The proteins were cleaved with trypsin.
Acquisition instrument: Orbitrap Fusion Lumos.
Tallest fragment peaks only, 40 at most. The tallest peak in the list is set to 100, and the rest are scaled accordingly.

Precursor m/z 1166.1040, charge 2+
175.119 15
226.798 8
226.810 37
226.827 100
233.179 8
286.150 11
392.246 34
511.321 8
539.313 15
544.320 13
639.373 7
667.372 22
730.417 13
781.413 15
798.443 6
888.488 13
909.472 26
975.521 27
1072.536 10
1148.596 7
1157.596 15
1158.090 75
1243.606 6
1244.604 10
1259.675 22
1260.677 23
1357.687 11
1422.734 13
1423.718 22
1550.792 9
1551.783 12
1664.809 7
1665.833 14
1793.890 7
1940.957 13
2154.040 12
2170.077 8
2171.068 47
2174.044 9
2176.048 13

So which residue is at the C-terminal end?
Arginine, written R.

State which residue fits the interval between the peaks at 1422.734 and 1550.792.
It works out to 128.058, which fits glutamine (Q) (residue mass 128.059).

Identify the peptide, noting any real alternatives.
- (+304.21)-SFQNQYGNISSASVGAIQR 99%

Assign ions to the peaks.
{"175.119": "y1 +R", "544.320": "y5", "730.417": "y7 +SV", "888.488": "y9 +SA", "975.521": "y10 +S", "1259.675": "y13 +GNI", "1422.734": "y14 +Y", "1550.792": "y15 +Q", "392.246": "b1 +(+304.21)-S", "539.313": "b2 +F", "667.372": "b3 +Q", "781.413": "b4 +N", "909.472": "b5 +Q", "1072.536": "b6 +Y", "1243.606": "b8 +GN", "286.150": "y2-NH3", "511.321": "a2", "639.373": "a3", "1157.596": "precursor-NH3++", "1244.604": "b8 iso1", "1260.677": "y13 iso1", "1551.783": "y15 iso1"}

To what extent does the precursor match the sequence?
Against the calculated m/z of 1166.1043, the error is -0.2 ppm.

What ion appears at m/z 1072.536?
m/z 1072.536: b6, the first 6 residues (SFQNQY), charge 1+.